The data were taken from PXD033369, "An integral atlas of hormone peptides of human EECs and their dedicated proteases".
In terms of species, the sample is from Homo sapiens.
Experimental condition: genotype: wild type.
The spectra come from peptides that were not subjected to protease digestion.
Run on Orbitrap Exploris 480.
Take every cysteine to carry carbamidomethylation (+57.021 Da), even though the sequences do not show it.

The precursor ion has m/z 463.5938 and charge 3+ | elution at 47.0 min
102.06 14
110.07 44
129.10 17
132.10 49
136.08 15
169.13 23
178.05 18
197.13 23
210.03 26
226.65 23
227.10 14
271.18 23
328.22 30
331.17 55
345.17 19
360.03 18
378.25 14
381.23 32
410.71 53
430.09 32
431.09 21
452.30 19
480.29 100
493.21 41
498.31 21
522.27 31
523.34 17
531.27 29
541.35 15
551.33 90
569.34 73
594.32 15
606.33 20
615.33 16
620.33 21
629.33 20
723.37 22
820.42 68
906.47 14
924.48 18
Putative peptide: ELRVAPEEHPVL (prob. 0.90)
Chemical formula: C62H101N17O19
Calculated monoisotopic mass: 1387.7460 Da
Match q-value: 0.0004
Neutral mass: 1387.760 Da
Order not shown by the fragments: E1-V4, P10-V11
Peak labels:
b4-H2O: 480.29
b5-H2O: 551.33
b5: 569.34
y7: 820.42
y7++: 410.71
y1: 132.10
immonium H: 110.07
internal PEEH: 493.21
b3-H2O: 381.23
b9-H2O++: 522.27
y3: 328.22
b9++: 531.27
internal PV: 197.13
internal PV-CO: 169.13
y6: 723.37
b11-H2O++: 620.33
b4: 498.31
b11++: 629.33
b8: 924.48
y5: 594.32
a5: 541.35
b8-H2O: 906.47
a1: 102.06
internal PE: 227.10